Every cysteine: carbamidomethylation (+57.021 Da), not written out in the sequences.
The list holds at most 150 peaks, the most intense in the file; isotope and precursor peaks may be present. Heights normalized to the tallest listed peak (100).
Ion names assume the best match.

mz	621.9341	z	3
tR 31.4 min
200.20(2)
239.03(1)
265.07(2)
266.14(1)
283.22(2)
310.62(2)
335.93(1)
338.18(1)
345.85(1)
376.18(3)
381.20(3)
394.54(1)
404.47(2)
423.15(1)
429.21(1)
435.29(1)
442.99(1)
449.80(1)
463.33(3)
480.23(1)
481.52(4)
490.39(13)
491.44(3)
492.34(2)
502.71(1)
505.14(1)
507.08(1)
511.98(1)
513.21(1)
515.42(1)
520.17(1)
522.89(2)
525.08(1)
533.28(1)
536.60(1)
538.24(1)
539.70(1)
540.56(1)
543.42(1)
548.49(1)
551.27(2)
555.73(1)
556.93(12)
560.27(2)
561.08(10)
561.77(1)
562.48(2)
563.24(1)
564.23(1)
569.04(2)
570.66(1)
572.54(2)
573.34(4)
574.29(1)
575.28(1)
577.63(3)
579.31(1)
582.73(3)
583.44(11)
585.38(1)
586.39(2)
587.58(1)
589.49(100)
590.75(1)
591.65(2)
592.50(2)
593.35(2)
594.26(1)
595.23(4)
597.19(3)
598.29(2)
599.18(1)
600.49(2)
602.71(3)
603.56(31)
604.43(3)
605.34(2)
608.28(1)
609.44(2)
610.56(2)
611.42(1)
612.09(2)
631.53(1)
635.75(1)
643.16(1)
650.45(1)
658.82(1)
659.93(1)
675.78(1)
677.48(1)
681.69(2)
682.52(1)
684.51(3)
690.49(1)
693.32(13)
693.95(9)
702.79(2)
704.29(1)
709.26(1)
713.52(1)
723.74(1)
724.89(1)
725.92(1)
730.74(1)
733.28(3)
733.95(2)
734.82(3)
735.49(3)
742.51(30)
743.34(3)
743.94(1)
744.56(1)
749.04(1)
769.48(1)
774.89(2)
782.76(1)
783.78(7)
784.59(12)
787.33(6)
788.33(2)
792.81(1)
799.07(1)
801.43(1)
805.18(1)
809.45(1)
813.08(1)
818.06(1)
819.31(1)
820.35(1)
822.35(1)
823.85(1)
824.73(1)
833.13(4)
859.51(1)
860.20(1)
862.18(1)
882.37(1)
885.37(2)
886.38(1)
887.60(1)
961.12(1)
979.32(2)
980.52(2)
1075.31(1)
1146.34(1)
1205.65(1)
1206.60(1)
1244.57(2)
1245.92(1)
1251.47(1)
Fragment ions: 735.49 y6, 979.32 y8 +PF, 490.39 y8++, 603.56 y10++ +PE, 693.95 y11++ +T(ph), 742.51 y12++ +P, 833.13 y13++ +T(ph), 381.20 b3 +AKT(ph), 885.37 b7, 693.32 y12-H3PO4++, 783.78 y13-H3PO4++, 283.22 b3-H3PO4, 561.08 b5-H3PO4, 787.33 b7-H3PO4, 589.49 parent-H3PO4+++, 788.33 b7-H3PO4 isotope, 886.38 b7 isotope
Best hit: AKT(ph)PT(ph)PEPFDSETRK
Estimated probability: 99%
Lower-ranked matches: none found
Elemental formula: C74H120N20O32P2
Calculated monoisotopic mass: 1862.7853 Da
Error: -2.6 ppm
Intensity explained: 53%
Cleavages seen: 6 of 14
Protein match: Nuclear receptor-binding protein 2 (Nrbp2, Q91V36)
Organism: Mus musculus
Residues whose order the peaks leave open: A1-K2, P6-E7, P8-F9, D10-K15

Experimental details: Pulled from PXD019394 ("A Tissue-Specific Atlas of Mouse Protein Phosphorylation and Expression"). Material from Mus musculus was analysed. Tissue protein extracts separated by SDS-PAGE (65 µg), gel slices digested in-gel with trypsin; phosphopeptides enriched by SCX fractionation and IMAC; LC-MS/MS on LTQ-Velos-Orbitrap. Sample details: run type: fraction series; material: testis; extract: phosphopeptides, SCX-IMAC enrichment; fraction: 10. Peptides were generated by digestion with trypsin. The data were collected using CID fragmentation. Fragment tolerance: 0.5 m/z.